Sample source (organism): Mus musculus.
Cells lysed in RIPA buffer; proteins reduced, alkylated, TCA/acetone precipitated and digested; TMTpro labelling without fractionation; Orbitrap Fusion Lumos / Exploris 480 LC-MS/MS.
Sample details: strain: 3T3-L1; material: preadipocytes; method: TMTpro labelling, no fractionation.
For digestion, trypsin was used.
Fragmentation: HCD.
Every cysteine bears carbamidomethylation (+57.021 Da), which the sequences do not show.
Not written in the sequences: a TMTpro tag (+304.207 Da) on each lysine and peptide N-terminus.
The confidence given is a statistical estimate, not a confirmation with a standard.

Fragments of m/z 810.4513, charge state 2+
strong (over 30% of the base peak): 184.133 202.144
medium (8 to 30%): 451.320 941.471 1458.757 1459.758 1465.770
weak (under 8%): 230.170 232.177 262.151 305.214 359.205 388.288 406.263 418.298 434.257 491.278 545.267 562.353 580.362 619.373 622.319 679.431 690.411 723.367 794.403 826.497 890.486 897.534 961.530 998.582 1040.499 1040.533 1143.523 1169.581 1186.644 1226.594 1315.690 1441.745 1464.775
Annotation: 451.320 = y1, 580.362 = y2, 679.431 = y3, 826.497 = y4, 897.534 = y5, 998.582 = y6, 1186.644 = y8, 434.257 = b1, 491.278 = b2, 622.319 = b3, 723.367 = b4, 794.403 = b5, 941.471 = b6, 1040.533 = b7, 1169.581 = b8, 562.353 = y2-H2O, 406.263 = a1, 305.214 = tag ion
Likeliest peptide: EGMTAFVEK
P(correct): 99%
Molecular formula: C60[13C]14H120N12[15N]4O21S
Precursor mass error: -0.3 ppm
Share of listed intensity explained: 29%
Bonds covered: 8 of 8
From protein: Enoyl-CoA hydratase, mitochondrial (Echs1, Q8BH95)
Residues: 274-282
Taxon: Mus musculus